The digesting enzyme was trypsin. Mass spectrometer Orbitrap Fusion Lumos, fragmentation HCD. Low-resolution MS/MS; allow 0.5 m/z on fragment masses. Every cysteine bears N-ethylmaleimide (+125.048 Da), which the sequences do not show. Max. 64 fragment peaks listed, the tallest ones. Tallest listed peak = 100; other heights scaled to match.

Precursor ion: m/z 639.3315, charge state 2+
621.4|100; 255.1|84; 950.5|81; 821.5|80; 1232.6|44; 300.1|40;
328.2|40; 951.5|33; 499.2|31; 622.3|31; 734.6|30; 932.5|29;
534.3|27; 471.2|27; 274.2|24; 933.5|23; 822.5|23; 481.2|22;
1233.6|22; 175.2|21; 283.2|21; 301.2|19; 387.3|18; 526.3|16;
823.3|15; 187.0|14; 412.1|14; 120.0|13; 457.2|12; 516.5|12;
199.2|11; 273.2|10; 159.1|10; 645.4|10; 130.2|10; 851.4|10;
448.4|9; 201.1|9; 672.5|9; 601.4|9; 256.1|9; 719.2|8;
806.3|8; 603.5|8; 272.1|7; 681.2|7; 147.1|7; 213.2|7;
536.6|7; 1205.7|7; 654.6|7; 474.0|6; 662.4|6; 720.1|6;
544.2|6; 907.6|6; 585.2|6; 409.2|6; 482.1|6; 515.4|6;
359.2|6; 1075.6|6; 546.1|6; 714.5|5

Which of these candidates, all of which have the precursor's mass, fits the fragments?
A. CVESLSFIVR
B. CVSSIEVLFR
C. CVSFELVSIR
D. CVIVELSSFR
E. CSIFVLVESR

A = CVESLSFIVR.

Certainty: high
Ions assigned: 621.4 = y5 | 950.5 = y8 | 821.5 = y7 | 300.1 = a2 | 328.2 = b2 | 951.5 = y8+i | 622.3 = y5+i | 734.6 = y6 | 932.5 = y8-H2O | 534.3 = y4 | 274.2 = y2 | 822.5 = y7+i | 175.2 = y1 | 387.3 = y3 | 526.3 = b4-H2O | 120.0 = imm F | 457.2 = b3 | 201.1 = a1 | 603.5 = y5-H2O | 544.2 = b4 | 1075.6 = a9